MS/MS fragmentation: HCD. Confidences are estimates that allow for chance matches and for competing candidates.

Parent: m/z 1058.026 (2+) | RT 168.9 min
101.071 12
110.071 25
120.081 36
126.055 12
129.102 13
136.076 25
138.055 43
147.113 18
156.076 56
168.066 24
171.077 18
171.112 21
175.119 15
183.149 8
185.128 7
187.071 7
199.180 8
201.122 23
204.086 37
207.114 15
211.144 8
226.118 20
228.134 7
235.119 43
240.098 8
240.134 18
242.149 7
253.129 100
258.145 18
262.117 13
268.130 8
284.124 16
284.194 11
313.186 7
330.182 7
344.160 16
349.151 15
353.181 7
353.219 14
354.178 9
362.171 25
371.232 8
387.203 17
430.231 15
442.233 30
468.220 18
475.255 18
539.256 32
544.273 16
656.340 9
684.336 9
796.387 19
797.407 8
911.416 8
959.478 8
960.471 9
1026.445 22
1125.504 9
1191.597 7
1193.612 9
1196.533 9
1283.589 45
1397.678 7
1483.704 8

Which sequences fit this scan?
{"LGLSFNSISAVDN(+0.98)GSLANTPH": "high, 99%"}

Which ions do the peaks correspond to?
156.076 y_1 +H, 253.129 y_2 +P, 354.178 y_3 +T, 468.220 y_4 +N, 539.256 y_5 +A, 796.387 y_8 +GSL, 911.416 y_9 +N(+0.98), 1026.445 y_10 +D, 1125.504 y_11 +V, 1196.533 y_12 +A, 1283.589 y_13 +S, 1483.704 y_15 +SI, 171.112 b_2 +LG, 284.194 b_3 +L, 371.232 b_4 +S, 235.119 y_2-H2O, 353.219 b_4-H2O, 240.134 internal GLS-H2O, 258.145 internal GLS, 349.151 internal SFN, 110.071 immonium H, 120.081 immonium F

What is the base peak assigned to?
The peak at m/z 253.129 belongs to y_2, i.e. the last 2 residues (PH), charge 1+.

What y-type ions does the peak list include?
y1, y2, y3, y4, y5, y8, y9, y10, y11, y12, y13 and y15.

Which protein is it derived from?
Decorin (DCN, P07585), residues 250 to 270.

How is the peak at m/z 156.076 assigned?
m/z 156.076 is y_1: the last residue (H), charge 1+.